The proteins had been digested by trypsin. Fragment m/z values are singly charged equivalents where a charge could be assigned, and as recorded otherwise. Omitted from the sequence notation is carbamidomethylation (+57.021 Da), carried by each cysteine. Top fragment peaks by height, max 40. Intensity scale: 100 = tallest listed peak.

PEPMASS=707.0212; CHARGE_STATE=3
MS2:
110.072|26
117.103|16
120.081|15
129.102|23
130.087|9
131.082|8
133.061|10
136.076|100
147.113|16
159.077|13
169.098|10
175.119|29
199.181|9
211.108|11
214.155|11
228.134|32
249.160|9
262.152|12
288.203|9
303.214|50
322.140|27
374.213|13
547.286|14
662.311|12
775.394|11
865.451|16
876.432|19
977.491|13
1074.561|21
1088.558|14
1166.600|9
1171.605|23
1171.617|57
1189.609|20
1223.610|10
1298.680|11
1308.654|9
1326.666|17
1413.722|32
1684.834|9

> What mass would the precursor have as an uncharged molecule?
2118.042 Da, found by subtracting 1.00728 from the m/z and multiplying the difference by 3.

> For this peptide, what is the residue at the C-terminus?
The residue is arginine (R).

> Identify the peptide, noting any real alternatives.
TGYLINMHTAEILDEDKR, 99%

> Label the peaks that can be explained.
- 110.072: imm(H)
- 131.082: a2
- 136.076: imm(Y)
- 159.077: b2
- 175.119: y1
- 228.134: int IN
- 303.214: y2
- 322.140: b3
- 547.286: y4
- 662.311: y5
- 775.394: y6
- 1088.558: y9
- 1171.605: y10-H2O
- 1189.609: y10
- 1308.654: y11-H2O
- 1326.666: y11
- 1684.834: y14

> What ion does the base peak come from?
At m/z 136.076: imm(Y), corresponding to the immonium ion of tyrosine.